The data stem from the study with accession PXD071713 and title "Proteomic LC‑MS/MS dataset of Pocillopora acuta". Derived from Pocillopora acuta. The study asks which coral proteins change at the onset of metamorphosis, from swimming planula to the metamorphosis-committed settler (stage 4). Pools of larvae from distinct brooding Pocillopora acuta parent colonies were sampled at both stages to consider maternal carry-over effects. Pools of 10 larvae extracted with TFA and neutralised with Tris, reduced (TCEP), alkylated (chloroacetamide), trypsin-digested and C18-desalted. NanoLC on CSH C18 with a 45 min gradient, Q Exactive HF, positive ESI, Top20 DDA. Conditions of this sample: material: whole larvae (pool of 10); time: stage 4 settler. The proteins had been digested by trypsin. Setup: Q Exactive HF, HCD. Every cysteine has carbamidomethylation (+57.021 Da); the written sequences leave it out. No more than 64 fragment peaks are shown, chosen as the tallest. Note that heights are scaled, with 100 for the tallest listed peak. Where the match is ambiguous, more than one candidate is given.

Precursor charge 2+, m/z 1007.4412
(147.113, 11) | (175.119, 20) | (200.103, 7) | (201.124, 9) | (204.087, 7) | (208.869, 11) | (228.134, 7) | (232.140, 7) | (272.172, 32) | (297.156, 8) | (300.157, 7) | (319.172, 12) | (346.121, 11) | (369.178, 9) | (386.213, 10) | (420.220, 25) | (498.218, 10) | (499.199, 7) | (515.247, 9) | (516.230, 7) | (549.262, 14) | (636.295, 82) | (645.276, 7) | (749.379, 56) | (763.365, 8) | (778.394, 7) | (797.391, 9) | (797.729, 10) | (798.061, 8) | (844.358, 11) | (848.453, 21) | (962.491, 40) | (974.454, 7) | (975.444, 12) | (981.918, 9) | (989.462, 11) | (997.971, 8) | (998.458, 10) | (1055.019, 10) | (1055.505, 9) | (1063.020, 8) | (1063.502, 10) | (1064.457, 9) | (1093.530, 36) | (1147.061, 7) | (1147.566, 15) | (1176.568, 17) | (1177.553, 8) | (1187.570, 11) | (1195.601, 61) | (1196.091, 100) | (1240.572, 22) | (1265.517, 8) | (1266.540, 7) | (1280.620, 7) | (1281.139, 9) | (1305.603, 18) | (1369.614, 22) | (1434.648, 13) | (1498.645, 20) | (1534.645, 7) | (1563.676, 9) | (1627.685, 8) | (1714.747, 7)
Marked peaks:
175.119 → y1
232.140 → y2
319.172 → y3
420.220 → y4
549.262 → y5
636.295 → y6
749.379 → y7
848.453 → y8
962.491 → y9
1093.530 → y10
1240.572 → y11
1369.614 → y12
1498.645 → y13
1627.685 → y14
300.157 → b3
516.230 → b5
645.276 → b6
1176.568 → y11-CH4SO
1305.603 → y12-CH4SO
1434.648 → y13-CH4SO
369.178 → b4-H2O
498.218 → b5-H2O
975.444 → precursor-CH4SO++
201.124 → internal LS
Plausible peptides:
1. ADLSEEEM[Oxidation]MNVISETSGR (98%)
Calculated mass: 2012.8667 Da | Error: +0.6 ppm | Bonds covered: 15 of 17 | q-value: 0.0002